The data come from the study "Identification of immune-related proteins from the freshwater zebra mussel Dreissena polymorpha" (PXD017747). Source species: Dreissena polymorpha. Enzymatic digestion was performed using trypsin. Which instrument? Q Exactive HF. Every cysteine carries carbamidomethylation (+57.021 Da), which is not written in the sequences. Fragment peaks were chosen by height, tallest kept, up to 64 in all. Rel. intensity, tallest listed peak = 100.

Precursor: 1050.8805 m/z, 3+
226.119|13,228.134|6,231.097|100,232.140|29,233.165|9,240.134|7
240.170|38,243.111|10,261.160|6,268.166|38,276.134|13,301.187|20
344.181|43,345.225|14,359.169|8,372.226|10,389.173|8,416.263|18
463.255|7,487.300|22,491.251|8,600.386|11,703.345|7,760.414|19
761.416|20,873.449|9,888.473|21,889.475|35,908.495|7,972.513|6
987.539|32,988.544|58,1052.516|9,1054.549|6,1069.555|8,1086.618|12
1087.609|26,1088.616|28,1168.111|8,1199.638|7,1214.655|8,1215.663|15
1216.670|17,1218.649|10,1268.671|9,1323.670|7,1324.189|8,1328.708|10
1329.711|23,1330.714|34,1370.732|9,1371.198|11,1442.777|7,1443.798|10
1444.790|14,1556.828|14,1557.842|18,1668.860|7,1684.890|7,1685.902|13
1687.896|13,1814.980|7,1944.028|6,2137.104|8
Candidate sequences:
1) TELFQTVDLYEKQNLNQVVQCIAALGR [0.99]
PTMs: only the fixed ones
Error: +0.6 ppm
Matched intensity: 35%
Species: Dreissena polymorpha
Observed mass: 3149.620 Da
Stretches of unproven order: T1-E2, Q5-L15, G26-R27
Peaks accounted for: 231.097 is b2+; 232.140 is y2+; 344.181 is b3+; 345.225 is y3+; 416.263 is y4+; 463.255 is a4+; 487.300 is y5+; 491.251 is b4+; 600.386 is y6+; 760.414 is y7+; 888.473 is y8+; 987.539 is y9+; 1086.618 is y10+; 1214.655 is y11+; 1323.670 is b22-H2O++; 1328.708 is y12+